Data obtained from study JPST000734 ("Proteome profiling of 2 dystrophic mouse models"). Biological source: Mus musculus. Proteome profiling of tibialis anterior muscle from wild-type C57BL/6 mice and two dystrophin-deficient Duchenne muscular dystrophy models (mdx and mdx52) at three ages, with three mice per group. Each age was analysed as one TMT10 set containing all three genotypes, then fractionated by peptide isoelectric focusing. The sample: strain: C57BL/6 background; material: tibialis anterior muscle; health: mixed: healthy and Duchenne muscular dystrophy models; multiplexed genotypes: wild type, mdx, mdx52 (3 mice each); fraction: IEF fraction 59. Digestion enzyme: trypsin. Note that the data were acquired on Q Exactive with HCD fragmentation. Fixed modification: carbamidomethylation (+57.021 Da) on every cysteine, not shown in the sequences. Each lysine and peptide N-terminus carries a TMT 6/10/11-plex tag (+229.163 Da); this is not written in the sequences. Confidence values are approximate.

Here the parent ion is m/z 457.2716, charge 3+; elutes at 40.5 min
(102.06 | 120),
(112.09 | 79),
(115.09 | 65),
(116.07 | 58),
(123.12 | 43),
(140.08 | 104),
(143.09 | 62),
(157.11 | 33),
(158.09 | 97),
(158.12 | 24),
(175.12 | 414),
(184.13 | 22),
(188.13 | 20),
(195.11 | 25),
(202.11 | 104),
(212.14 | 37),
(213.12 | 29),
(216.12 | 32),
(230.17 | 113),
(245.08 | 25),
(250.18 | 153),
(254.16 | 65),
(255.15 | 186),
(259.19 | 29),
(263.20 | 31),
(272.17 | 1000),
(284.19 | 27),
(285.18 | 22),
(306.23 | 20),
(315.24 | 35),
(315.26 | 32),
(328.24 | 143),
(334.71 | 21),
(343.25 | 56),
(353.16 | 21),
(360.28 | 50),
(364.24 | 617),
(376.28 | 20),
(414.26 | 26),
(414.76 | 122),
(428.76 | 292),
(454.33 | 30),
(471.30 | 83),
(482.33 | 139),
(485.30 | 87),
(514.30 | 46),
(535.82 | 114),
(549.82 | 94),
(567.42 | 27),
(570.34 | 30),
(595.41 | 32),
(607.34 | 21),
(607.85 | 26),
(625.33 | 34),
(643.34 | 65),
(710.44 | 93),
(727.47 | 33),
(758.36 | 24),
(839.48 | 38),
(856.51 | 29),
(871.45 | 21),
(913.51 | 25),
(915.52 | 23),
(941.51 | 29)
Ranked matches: {"IRIDELEPR": "confident"}
Modified residues: only the fixed ones | Chemical formula: C57[13C]4H105N16[15N]O18 | Precursor error: +0.1 ppm | Share of listed intensity explained: 72%
Interpreted peaks:
(102.06 | 120) "immonium E",
(112.09 | 79) "immonium R-NH3",
(115.09 | 65) "none",
(116.07 | 58) "none",
(123.12 | 43) "none",
(140.08 | 104) "none",
(143.09 | 62) "none",
(157.11 | 33) "y1-H2O",
(158.09 | 97) "y1-NH3",
(158.12 | 24) "none",
(175.12 | 414) "y1",
(184.13 | 22) "none",
(188.13 | 20) "none",
(195.11 | 25) "none",
(202.11 | 104) "none",
(212.14 | 37) "none",
(213.12 | 29) "none",
(216.12 | 32) "none",
(230.17 | 113) "whole tag",
(245.08 | 25) "int. DE",
(250.18 | 153) "b2++",
(254.16 | 65) "y2-H2O",
(255.15 | 186) "y2-NH3",
(259.19 | 29) "none",
(263.20 | 31) "none",
(272.17 | 1000) "y2",
(284.19 | 27) "none",
(285.18 | 22) "none",
(306.23 | 20) "none",
(315.24 | 35) "none",
(315.26 | 32) "a1",
(328.24 | 143) "none",
(334.71 | 21) "none",
(343.25 | 56) "b1",
(353.16 | 21) "none",
(360.28 | 50) "none",
(364.24 | 617) "b4++",
(376.28 | 20) "none",
(414.26 | 26) "none",
(414.76 | 122) "none",
(428.76 | 292) "b5++",
(454.33 | 30) "none",
(471.30 | 83) "none",
(482.33 | 139) "b2-NH3",
(485.30 | 87) "b6++",
(514.30 | 46) "y4",
(535.82 | 114) "none",
(549.82 | 94) "b7++",
(567.42 | 27) "none",
(570.34 | 30) "none",
(595.41 | 32) "b3-NH3",
(607.34 | 21) "none",
(607.85 | 26) "none",
(625.33 | 34) "y5-H2O",
(643.34 | 65) "y5",
(710.44 | 93) "b4-NH3",
(727.47 | 33) "b4",
(758.36 | 24) "y6",
(839.48 | 38) "b5-NH3",
(856.51 | 29) "b5",
(871.45 | 21) "y7",
(913.51 | 25) "none",
(915.52 | 23) "none",
(941.51 | 29) "none"